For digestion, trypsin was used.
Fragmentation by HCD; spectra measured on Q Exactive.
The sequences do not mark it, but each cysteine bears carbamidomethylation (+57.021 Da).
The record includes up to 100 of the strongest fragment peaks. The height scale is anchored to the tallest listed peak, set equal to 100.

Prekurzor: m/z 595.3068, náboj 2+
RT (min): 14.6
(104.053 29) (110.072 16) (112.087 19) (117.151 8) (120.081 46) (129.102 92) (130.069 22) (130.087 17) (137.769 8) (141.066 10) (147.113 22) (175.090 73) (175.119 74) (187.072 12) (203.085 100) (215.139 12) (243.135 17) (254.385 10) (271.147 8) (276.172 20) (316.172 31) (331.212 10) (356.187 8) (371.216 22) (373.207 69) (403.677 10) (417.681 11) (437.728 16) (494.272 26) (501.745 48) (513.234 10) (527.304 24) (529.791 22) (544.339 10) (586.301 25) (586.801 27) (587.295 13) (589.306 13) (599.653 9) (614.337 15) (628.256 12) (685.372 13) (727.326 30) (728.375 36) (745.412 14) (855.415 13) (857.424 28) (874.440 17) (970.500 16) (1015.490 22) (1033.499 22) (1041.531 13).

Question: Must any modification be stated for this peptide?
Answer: No.

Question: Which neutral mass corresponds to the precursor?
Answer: 1188.599 Da [(m/z − 1.00728) × 2].

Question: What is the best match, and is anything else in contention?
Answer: MALENSGVGRR - 99%

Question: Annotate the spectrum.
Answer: 104.053 Imm-M, 112.087 Imm-R-NH3, 175.090 a2, 175.119 y1, 203.085 b2, 215.139 internal-LE-CO, 243.135 internal-LE, 316.172 b3, 371.216 y3-NH3, 373.207 y7^2, 437.728 y8^2, 494.272 y9^2, 527.304 y5-NH3, 529.791 y10^2, 544.339 y5, 586.301 precursor-H2O^2, 586.801 precursor-NH3^2, 614.337 y6-NH3, 728.375 y7-NH3, 745.412 y7, 857.424 y8-NH3, 874.440 y8, 970.500 y9-NH3, 1015.490 b10, 1041.531 y10-NH3

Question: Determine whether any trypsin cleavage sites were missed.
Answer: 1 altogether: after R10.

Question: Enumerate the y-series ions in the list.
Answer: y1, y5, y7, y8, y9 and y10.

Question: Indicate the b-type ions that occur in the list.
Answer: b2, b3 and b10.

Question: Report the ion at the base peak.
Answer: m/z 203.085 is assigned as b2, that is, the first 2 residues (MA), charge 1+.